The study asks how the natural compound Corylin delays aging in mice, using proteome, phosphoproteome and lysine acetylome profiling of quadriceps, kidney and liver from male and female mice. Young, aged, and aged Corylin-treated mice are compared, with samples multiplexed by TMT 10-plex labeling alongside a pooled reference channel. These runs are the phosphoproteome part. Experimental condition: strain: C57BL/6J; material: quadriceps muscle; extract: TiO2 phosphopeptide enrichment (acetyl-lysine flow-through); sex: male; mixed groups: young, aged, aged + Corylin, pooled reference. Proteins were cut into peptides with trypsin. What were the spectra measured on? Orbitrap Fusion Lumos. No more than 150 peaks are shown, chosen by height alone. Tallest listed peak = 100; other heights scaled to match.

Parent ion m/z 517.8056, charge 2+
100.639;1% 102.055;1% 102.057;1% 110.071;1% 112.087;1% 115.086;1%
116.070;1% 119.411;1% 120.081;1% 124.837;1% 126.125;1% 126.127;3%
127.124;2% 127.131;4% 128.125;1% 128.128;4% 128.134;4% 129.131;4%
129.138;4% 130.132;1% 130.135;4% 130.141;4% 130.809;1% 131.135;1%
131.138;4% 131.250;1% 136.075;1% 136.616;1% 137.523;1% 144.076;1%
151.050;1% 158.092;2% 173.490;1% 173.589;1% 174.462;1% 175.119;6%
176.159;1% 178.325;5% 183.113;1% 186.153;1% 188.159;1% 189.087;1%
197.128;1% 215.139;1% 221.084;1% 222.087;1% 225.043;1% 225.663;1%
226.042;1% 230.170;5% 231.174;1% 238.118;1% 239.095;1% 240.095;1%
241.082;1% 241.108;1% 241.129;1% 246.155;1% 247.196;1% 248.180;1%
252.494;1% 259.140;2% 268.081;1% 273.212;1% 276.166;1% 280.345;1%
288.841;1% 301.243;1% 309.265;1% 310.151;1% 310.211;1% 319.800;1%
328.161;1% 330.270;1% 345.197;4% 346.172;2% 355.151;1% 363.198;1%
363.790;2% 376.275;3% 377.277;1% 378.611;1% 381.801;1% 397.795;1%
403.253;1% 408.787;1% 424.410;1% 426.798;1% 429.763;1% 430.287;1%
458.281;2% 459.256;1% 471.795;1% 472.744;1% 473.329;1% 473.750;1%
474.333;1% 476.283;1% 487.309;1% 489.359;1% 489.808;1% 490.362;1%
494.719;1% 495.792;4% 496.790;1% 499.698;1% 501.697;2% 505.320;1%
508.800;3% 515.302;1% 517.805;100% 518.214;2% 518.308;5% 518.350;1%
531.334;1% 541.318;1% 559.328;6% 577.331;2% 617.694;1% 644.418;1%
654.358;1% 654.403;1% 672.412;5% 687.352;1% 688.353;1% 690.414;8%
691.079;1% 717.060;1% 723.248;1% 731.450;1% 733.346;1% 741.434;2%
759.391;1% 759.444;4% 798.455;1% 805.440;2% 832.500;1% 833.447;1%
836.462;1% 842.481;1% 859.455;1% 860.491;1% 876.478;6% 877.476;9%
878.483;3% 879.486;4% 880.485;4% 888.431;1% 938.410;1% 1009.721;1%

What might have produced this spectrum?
{"[TMT6plex]-DLTLSTR": "near certain"}

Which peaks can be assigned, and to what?
112.09 = imm R-NH3, 126.13 = reporter ion, 126.13 = reporter ion, 127.12 = reporter ion, 127.13 = reporter ion, 128.13 = reporter ion, 128.13 = reporter ion, 128.13 = reporter ion, 129.13 = reporter ion, 129.14 = reporter ion, 130.13 = reporter ion, 130.14 = reporter ion, 130.14 = reporter ion, 131.14 = reporter ion, 131.14 = reporter ion, 158.09 = y1-NH3, 175.12 = y1, 189.09 = int(ST), 197.13 = int(LT-H2O), 215.14 = int(LT), 230.17 = intact tag, 231.17 = intact tag M+1, 259.14 = y2-NH3, 276.17 = y2, 345.20 = b1, 346.17 = y3-NH3, 363.20 = y3, 430.29 = a2, 458.28 = b2, 459.26 = y4-NH3, 476.28 = y4, 508.80 = prec-H2O^2, 517.81 = prec^2, 518.31 = prec^2 M+1, 531.33 = a3, 541.32 = b3-H2O, 559.33 = b3, 577.33 = y5, 644.42 = a4, 654.40 = b4-H2O, 672.41 = b4, 690.41 = y6, 731.45 = a5, 741.43 = b5-H2O, 759.44 = b5, 832.50 = a6, 842.48 = b6-H2O, 860.49 = b6